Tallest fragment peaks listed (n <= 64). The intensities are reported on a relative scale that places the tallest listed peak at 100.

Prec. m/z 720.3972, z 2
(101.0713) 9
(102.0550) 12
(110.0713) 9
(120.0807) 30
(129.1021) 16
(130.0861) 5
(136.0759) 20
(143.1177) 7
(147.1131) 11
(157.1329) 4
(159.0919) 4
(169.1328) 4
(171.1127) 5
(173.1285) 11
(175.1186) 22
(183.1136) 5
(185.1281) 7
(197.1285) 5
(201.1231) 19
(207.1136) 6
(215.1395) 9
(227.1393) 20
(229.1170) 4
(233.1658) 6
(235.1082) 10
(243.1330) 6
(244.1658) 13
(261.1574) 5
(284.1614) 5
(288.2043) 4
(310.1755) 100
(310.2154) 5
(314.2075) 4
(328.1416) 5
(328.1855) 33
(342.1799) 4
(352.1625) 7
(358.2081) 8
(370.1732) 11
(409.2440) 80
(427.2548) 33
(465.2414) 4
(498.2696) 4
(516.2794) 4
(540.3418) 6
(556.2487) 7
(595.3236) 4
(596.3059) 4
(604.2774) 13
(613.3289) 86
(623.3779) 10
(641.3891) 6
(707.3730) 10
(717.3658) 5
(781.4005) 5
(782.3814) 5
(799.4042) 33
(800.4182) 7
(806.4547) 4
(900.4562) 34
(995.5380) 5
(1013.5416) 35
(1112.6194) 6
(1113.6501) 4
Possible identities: {"(fo)-VVTVLTWPGTNPK": "highly likely, 90%"}
Mods: formylation on the N-terminus
Chemical formula: C67H106N16O19
Mass error: -1.5 ppm
Taxon: Bos taurus
Assignments: 147.1131 -> y1+; 244.1658 -> y2+; 358.2081 -> y3+; 516.2794 -> y5+; 613.3289 -> y6+; 799.4042 -> y7+; 900.4562 -> y8+; 1013.5416 -> y9+; 1112.6194 -> y10+; 227.1393 -> b2+; 328.1855 -> b3+; 427.2548 -> b4+; 540.3418 -> b5+; 641.3891 -> b6+; 129.1021 -> y1-H2O+; 130.0861 -> y1-NH3+; 498.2696 -> y5-H2O+; 595.3236 -> y6-H2O+; 596.3059 -> y6-NH3+; 781.4005 -> y7-H2O+; 782.3814 -> y7-NH3+; 995.5380 -> y9-H2O+; 310.1755 -> b3-H2O+; 409.2440 -> b4-H2O+; 623.3779 -> b6-H2O+; 173.1285 -> internal VT-CO; 183.1136 -> internal VT-H2O; 197.1285 -> internal LT-H2O; 201.1231 -> internal VT; 215.1395 -> internal LT; 314.2075 -> internal TVL; 370.1732 -> internal PGTN; 159.0919 -> immonium W

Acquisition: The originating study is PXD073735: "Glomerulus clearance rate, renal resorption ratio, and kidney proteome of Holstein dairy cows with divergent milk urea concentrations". Sample origin: Bos taurus. Proteolysis was carried out with trypsin. The mass spectrometer was Q Exactive HF.